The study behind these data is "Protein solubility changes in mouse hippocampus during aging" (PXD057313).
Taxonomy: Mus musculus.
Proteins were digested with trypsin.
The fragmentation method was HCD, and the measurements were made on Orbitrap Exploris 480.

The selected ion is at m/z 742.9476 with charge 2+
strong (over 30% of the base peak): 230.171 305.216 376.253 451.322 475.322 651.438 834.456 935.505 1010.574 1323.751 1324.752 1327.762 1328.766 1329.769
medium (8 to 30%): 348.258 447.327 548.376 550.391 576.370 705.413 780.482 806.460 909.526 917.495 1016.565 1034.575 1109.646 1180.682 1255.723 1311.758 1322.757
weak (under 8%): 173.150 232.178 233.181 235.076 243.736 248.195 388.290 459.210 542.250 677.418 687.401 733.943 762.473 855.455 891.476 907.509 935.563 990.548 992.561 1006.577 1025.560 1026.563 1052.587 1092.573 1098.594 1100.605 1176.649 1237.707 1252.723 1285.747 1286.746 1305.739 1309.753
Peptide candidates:
* (tmtpro)-AVTEETVK(tmtpro) [confident]
PTMs: a TMTpro tag on the N-terminus and a TMTpro tag on K8 | Formula: C53[13C]14H115N11[15N]4O21 | Calculated mass: 1483.8743 Da | Precursor error: +4.3 ppm | Share of listed intensity explained: 59% | Protein match: Tryptophan--tRNA ligase, cytoplasmic (Wars1, P32921) | Location: 455-462 | Taxon: Mus musculus
Fragment ions: b1 (376.253) | y1 (451.322) | b2 (475.322) | b6 (935.505) | b5 (834.456) | y3 (651.438) | cleaved tag (305.216) | y6 (1010.574) | b4 (705.413) | y2 (550.391) | b3 (576.370) | b7 (1034.575) | a1 (348.258) | y4 (780.482) | b6-H2O (917.495) | y7 (1109.646) | y5 (909.526) | b7-H2O (1016.565) | a3 (548.376) | a2 (447.327) | a5 (806.460) | a4 (677.418) | p-H2O²⁺ (733.943) | a6 (907.509) | a7 (1006.577) | y6-H2O (992.561) | internal-VTEE (459.210) | y4-H2O (762.473) | b4-H2O (687.401)